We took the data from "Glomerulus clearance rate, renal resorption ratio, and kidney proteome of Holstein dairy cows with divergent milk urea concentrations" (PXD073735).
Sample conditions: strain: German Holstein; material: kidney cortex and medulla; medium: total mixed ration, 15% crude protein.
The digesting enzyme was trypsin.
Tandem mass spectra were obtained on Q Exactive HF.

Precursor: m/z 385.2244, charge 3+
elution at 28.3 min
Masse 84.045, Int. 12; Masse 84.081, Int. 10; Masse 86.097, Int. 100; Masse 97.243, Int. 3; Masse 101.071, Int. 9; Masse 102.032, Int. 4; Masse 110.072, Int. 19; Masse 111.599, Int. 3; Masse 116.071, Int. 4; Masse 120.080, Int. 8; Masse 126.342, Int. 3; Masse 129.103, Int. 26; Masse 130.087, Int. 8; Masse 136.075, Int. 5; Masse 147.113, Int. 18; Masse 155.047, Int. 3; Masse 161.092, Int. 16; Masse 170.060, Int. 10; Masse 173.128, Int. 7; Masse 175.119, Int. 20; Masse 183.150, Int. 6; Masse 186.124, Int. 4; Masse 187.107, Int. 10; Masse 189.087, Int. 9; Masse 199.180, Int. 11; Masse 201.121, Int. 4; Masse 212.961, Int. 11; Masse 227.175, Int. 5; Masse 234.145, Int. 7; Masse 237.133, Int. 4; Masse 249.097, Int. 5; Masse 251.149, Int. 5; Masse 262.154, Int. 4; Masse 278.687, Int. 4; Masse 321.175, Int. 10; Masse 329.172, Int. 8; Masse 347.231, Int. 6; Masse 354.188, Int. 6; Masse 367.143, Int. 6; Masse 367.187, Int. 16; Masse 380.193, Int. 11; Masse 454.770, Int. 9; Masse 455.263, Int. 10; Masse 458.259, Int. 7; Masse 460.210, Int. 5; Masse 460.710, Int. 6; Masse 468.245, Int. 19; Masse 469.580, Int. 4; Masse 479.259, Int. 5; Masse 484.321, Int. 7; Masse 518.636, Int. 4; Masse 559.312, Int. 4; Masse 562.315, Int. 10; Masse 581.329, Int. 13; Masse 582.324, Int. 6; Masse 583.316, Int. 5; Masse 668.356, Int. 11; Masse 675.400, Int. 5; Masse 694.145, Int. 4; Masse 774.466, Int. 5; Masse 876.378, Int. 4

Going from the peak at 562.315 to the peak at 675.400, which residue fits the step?
A difference of 113.085 is observed; it matches leucine or isoleucine (L/I), residue mass 113.084.

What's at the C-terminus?
The residue is lysine (K).

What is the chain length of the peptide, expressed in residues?
10 residues.

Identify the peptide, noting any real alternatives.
{"LEHVLSQSIK": 0.99}

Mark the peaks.
- 147.113: y1
- 347.231: y3
- 562.315: y5
- 675.400: y6
- 774.466: y7
- 380.193: b3
- 479.259: b4
- 129.103: y1-H2O
- 130.087: y1-NH3
- 458.259: y4-NH3
- 84.045: imm(E-H2O)
- 84.081: imm(K-NH3)
- 86.097: imm(L/I)
- 101.071: imm(Q)
- 110.072: imm(H)